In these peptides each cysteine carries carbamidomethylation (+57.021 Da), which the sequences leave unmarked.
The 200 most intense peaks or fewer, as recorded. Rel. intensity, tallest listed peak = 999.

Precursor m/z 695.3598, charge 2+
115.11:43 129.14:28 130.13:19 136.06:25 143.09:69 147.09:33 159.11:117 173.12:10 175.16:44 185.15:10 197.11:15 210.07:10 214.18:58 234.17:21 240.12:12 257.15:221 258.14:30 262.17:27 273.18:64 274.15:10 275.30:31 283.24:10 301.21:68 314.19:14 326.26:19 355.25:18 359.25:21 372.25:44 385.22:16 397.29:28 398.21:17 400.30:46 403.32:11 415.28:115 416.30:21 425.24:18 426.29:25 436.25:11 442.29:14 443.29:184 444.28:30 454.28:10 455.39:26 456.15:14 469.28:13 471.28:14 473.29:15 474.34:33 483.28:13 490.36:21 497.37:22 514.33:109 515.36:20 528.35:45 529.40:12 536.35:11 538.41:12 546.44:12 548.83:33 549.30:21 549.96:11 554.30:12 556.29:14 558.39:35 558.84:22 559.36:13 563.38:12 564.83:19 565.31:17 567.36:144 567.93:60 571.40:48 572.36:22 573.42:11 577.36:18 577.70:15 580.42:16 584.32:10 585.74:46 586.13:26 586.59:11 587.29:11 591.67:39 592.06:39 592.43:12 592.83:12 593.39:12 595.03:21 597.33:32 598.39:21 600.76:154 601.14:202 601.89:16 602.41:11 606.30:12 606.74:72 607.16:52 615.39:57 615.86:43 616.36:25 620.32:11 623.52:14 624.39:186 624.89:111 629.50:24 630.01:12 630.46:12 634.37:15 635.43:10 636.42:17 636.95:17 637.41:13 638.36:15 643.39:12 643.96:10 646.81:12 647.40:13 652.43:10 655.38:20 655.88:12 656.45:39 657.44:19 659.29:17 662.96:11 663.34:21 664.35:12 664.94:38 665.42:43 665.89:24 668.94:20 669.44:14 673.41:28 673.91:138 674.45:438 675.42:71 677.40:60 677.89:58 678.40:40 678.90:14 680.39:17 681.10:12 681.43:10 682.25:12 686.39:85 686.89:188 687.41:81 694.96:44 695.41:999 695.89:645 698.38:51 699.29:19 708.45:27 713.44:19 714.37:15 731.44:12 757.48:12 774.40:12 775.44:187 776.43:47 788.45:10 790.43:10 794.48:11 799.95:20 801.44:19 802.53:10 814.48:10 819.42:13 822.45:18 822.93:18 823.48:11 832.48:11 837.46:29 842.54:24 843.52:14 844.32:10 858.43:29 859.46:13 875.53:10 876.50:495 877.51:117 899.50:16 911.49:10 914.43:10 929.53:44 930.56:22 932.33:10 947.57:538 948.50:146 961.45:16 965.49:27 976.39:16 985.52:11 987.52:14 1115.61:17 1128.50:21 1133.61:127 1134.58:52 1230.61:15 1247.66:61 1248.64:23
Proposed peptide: [+43.0058]-VNWATTPSSQKK - 85%
PTMs: carbamylation on the N-terminus; Calculated mass: 1388.7048 Da; Intensity explained: 42%; Bond coverage: 11 of 11; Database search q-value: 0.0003; Measured neutral mass: 1388.705 Da; Residues whose order the peaks leave open: none
Peak assignments: 115.11 -> a1, 129.14 -> y1-H2O, 143.09 -> b1, 147.09 -> y1, 159.11 -> W immonium, 240.12 -> b2-NH3, 257.15 -> b2, 275.30 -> y2, 403.32 -> y3, 415.28 -> a3, 425.24 -> b3-H2O, 426.29 -> b3-NH3, 443.29 -> b3, 444.28 -> b3 13C, 473.29 -> y4-NH3, 490.36 -> y4, 514.33 -> b4, 515.36 -> b4 13C, 567.36 -> y10²⁺, 577.36 -> y5, 597.33 -> b5-H2O, 615.39 -> b5, 624.39 -> y11²⁺, 674.45 -> y6, 675.42 -> y6 13C, 686.39 -> precursor-H2O²⁺, 698.38 -> b6-H2O, 757.48 -> y7-H2O, 775.44 -> y7, 776.43 -> y7 13C, 876.50 -> y8, 877.51 -> y8 13C, 929.53 -> y9-H2O, 947.57 -> y9, 948.50 -> y9 13C, 987.52 -> b9, 1133.61 -> y10, 1134.58 -> y10 13C, 1230.61 -> y11-NH3, 1247.66 -> y11, 1248.64 -> y11 13C

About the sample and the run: The sample was prepared from Homo sapiens. Digestion: trypsin. Precursors were fragmented using HCD; instrument: Orbitrap Fusion Lumos. MS2 resolution: low (0.5 m/z tolerance).